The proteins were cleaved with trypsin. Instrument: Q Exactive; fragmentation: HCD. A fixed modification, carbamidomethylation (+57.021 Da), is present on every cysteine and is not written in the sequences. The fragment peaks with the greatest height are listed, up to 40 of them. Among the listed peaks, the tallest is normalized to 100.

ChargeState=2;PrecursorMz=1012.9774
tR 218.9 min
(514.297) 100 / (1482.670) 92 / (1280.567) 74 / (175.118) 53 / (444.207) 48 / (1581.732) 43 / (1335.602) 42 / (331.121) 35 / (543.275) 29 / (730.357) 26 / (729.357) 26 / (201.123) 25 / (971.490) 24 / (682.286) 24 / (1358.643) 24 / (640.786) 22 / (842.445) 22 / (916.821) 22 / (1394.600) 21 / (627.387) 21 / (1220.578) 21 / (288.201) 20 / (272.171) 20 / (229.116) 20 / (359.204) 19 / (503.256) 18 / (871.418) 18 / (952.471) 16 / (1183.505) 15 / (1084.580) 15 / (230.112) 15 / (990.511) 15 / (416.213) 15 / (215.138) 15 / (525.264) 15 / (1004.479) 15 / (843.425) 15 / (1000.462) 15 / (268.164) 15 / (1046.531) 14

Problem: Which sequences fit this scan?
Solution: DTGGLVFDDDSEFLPEIR (confident)

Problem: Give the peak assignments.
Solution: y1 at 175.118, y2 at 288.201, y4 at 514.297, y5 at 627.387, y8 at 990.511, y10 at 1220.578, y11 at 1335.602, y12 at 1482.670, y13 at 1581.732, b4 at 331.121, b5 at 444.207, b6 at 543.275, b6-H2O at 525.264, a5 at 416.213

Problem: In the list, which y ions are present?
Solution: y1, y2, y4, y5, y8, y10, y11, y12 and y13.

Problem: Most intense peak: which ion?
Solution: m/z 514.297 = y4; the last 4 residues (PEIR), charge 1+.